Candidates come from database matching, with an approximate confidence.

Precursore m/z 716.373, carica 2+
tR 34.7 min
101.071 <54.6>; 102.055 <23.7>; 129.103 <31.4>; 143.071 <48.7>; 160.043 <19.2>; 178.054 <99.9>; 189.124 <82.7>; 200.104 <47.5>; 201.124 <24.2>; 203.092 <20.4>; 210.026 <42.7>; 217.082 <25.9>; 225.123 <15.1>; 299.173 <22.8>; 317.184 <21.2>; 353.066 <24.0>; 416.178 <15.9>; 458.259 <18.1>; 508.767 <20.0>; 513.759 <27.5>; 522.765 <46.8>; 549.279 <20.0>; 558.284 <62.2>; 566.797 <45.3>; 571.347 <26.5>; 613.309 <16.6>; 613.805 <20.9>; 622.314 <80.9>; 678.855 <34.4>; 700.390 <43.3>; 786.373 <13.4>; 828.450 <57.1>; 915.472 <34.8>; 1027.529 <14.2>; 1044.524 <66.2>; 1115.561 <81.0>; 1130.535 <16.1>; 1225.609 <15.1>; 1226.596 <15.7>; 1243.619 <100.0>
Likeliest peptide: LSEKLEQSEAQLG 99%
Modified residues: none
Formula: C60H102N16O24
Calculated monoisotopic mass: 1430.7253 Da
Share of listed intensity explained: 70%
Bond coverage: 9 of 12
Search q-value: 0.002
From protein: COP9 signalosome complex subunit 5 (COPS5, Q92905)
Protein positions: 269-281
Protein's organism: Homo sapiens
Precursor neutral mass: 1430.731 Da
Fragment ions: 101.071: immonium Q; 102.055: immonium E; 189.124: y2; 200.104: internal-AQ; 201.124: b2; 217.082: internal-SE; 299.173: y3-18; 317.184: y3; 416.178: internal-QSEA; 458.259: b4; 513.759: b9-18^2+; 522.765: b9^2+; 549.279: b10-18^2+; 558.284: b10^2+; 571.347: b5; 613.309: b11-18^2+; 613.805: b11-17^2+; 622.314: b11^2+; 678.855: b12^2+; 700.390: b6; 828.450: b7; 1044.524: b9; 1115.561: b10; 1225.609: b11-18; 1226.596: b11-17; 1243.619: b11

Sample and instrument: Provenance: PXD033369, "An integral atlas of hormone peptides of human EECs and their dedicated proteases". The sample comes from Homo sapiens. Conditions of this sample: genotype: wild type. Digestion: none; peptides measured without protease treatment. Instrument used: Orbitrap Exploris 480.